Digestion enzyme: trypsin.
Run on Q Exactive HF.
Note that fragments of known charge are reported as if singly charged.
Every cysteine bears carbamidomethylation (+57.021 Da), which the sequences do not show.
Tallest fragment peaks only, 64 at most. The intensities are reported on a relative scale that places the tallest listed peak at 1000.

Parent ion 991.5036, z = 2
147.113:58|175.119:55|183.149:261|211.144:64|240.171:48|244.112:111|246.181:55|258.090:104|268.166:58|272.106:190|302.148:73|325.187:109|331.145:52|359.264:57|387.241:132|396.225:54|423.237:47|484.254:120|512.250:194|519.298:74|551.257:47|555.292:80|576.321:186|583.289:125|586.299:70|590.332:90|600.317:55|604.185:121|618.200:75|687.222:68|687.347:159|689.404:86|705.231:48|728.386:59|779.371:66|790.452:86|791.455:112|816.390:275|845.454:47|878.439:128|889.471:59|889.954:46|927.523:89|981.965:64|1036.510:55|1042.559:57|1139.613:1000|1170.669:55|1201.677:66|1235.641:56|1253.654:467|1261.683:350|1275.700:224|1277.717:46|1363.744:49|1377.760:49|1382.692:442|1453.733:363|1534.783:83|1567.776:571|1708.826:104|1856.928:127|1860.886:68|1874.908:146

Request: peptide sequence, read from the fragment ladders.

Precursor (2+) at m/z 991.5036: neutral mass 1980.993 Da.

y ladder from the C-terminus, baseline water + proton = 19.018:
y1 175.119: +156.101 = R
y3 423.237: +248.118 = a gap consistent with F + T
y4 586.299: +163.062 = Y
y5 687.347: +101.048 = T
y6 816.390: +129.043 = E
y8 1042.559: +226.169 = a gap consistent with L/I + L/I
y9 1139.613: +97.054 = P
y10 1253.654: +114.041 = N
y11 1382.692: +129.038 = E
y12 1453.733: +71.041 = A
y13 1567.776: +114.043 = N
Last y ion to MH+: 414.22 = an open gap

From the N-terminus, the b series, with one proton (1.007) as its origin:
b(n) 302.148: +301.141 = an open gap
b(n) 600.317: +298.169 = an open gap

From b 302.148, y 1567.776 and the neutral mass: 113.08 = L/I

That gives <301.141>LNAENP<226.169>ETY<248.118>R; these steps do not settle the rest. Read L as L or I.

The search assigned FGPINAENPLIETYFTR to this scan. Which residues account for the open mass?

FGP accounts for the 301.141 gap (calc. 301.143).
LI accounts for the 226.169 gap (calc. 226.168).
FT accounts for the 248.118 gap (calc. 248.116).
Total: 1980.995 Da calculated, 1980.993 Da from the precursor.

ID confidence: high
What each peak is:
175.119: y1+
183.149: internal PI-CO
211.144: internal PI
268.166: internal GPI
302.148: b3+
325.187: internal PIN
396.225: internal PINA
423.237: y3+
512.250: b5-NH3+
583.289: b6-NH3+
586.299: y4+
600.317: b6+
687.347: y5+
816.390: y6+
1036.510: b10-NH3+
1042.559: y8+
1139.613: y9+
1235.641: y10-H2O+
1253.654: y10+
1382.692: y11+
1453.733: y12+
1567.776: y13+